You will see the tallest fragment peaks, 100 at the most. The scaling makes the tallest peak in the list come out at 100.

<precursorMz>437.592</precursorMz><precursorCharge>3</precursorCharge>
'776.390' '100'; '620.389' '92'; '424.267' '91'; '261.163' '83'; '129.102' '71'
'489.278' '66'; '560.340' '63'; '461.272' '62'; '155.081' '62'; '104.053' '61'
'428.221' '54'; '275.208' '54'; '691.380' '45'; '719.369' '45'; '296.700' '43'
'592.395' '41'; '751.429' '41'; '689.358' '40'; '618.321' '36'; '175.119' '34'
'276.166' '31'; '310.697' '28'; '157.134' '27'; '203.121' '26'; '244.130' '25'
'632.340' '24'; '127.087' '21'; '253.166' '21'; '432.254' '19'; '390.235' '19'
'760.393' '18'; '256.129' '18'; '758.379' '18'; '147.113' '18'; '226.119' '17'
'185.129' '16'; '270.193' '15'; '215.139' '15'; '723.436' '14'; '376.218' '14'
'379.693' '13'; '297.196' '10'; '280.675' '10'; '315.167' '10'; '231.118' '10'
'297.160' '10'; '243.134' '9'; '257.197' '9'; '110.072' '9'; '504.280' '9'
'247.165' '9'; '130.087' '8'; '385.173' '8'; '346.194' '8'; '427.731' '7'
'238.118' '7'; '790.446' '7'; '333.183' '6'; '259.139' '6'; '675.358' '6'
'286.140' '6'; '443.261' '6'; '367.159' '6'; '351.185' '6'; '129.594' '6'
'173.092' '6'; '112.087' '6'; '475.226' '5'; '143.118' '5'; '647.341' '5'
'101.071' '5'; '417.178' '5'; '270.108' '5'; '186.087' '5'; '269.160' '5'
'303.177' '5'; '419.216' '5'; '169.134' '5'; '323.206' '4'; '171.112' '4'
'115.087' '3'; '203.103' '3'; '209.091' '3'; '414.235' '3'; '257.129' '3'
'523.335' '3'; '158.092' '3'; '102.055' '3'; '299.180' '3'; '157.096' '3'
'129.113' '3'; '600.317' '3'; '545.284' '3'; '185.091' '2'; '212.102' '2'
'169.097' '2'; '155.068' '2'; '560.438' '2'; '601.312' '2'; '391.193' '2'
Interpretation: LRPGPVMVADKK, probability 99%
Modifications: none | Intensity explained: 58% | Neutral mass: 1309.754 Da | Order taken from the database: L1-R2, P3-G4
Matched peaks: 620.389 (b6), 424.267 (b4), 261.163 (b5++), 129.102 (y1-H2O), 560.340 (y5), 461.272 (y4), 155.081 (internal PG), 104.053 (immonium M), 275.208 (y2), 691.380 (y6), 592.395 (a6), 751.429 (b7), 175.119 (b3-H2O++), 310.697 (b6++), 203.121 (internal VM-CO), 244.130 (internal DK), 127.087 (b2-NH3++), 253.166 (b2-NH3), 390.235 (y3), 147.113 (y1), 270.193 (b2), 723.436 (a7), 376.218 (b7++), 280.675 (y5++), 315.167 (internal ADK), 231.118 (internal VM), 257.197 (y2-H2O), 130.087 (y1-NH3), 346.194 (y6++), 790.446 (y7), 286.140 (internal VAD), 443.261 (y4-H2O), 129.594 (y2-NH3++), 112.087 (immonium R-NH3), 143.118 (internal VA-CO), 417.178 (internal MVAD), 171.112 (internal VA), 414.235 (internal VADK), 129.113 (immonium R)
Probable second peptide in the scan: LAGQIDTR, charge 2, m/z 437.24; its peaks: 185.129 (b2), 276.166 (y2), 391.193 (y3), 504.280 (y4), 632.340 (y5), 689.358 (y6), 760.393 (y7)

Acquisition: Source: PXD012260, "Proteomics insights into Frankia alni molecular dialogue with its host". Biological source: Frankia alni ACN14a. Recorded for this sample: strain: ACN14a. Protease used: trypsin. Analysis was carried out on Q Exactive.